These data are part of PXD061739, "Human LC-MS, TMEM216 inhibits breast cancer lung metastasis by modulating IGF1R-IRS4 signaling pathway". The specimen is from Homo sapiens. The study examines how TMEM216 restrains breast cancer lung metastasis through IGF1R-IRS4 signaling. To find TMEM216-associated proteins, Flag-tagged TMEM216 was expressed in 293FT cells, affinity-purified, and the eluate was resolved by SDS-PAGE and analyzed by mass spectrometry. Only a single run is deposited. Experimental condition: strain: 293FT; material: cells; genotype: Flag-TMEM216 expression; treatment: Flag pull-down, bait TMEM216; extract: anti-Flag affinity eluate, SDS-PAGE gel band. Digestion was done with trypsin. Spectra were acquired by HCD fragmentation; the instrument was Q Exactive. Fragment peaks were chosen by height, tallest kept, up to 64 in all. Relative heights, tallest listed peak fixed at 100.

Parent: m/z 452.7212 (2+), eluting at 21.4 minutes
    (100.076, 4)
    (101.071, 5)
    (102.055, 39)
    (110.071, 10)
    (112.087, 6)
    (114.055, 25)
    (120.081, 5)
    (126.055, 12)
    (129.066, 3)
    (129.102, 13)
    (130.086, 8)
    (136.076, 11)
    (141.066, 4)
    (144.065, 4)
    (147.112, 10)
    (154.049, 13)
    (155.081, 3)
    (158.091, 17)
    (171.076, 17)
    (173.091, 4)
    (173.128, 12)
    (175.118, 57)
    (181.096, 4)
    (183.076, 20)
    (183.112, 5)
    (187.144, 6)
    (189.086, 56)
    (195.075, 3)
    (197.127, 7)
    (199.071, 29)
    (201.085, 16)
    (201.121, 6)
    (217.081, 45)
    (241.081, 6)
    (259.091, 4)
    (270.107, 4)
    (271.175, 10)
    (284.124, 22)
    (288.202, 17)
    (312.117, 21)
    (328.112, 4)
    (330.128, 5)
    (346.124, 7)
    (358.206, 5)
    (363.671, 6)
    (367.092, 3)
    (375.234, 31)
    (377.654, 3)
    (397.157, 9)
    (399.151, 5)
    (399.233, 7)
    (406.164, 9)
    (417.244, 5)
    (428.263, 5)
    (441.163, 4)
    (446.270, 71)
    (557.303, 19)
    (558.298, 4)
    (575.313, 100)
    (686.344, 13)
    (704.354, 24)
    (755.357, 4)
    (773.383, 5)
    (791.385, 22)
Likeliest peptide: (ac)-ASEEASLR - high, 99%
Modified residues: acetylation on the N-terminus
Elemental formula: C36H61N11O16
Mass error: -2.1 ppm
Explained intensity: 75%
Bond coverage: 7 of 7
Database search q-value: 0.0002
Residues whose order the peaks leave open: none
Interpreted peaks:
575.313 y5
446.270 y4
175.118 y1
189.086 int SE-CO
217.081 int SE
102.055 Imm-E
375.234 y3
199.071 int SE-H2O
114.055 b1
704.354 y6
791.385 y7
312.117 b3-H2O
183.076 b2-H2O
557.303 y5-H2O
288.202 y2
158.091 y1-NH3
201.085 b2
686.344 y6-H2O
173.128 int SL-CO
271.175 y2-NH3
346.124 int SEE
201.121 int SL
112.087 Imm-R-NH3
241.081 int EE-H2O
358.206 y3-NH3
330.128 b3
183.112 int SL-H2O
428.263 y4-H2O
441.163 b4-H2O
328.112 int SEE-H2O
259.091 int EE
173.091 a2